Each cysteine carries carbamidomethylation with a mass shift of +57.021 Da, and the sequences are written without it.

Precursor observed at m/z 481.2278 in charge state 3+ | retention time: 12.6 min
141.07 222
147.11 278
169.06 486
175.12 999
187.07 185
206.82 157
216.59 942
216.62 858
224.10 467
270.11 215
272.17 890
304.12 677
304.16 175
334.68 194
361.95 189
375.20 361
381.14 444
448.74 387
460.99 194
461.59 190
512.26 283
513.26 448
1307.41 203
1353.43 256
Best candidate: EGTEEIDRHAER
Certainty: 99%
Not ruled out: none
Modified residues: none
Molecular formula: C57H92N20O24
Mass error: +1.5 ppm
Share of listed intensity explained: 37%
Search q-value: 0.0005
Stretches of unproven order: E1-G2, T3-E4, I6-D7, A10-E11
Fragment ions: 175.12 = y1 | 169.06 = b2-H2O | 513.26 = y8++ | 448.74 = y7++ | 375.20 = y3 | 512.26 = y4 | 270.11 = b3-H2O | 334.68 = y5++ | 187.07 = b2

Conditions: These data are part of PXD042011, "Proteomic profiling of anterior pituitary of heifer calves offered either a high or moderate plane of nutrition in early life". The sample derives from Bos taurus. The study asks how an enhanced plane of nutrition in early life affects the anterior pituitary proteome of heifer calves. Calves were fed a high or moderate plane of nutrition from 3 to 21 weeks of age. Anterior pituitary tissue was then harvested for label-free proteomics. Experimental condition: material: anterior pituitary; treatment: high plane of nutrition; time: 21 weeks of age. Proteins were digested with trypsin. Fragmentation: HCD; instrument: Q Exactive HF.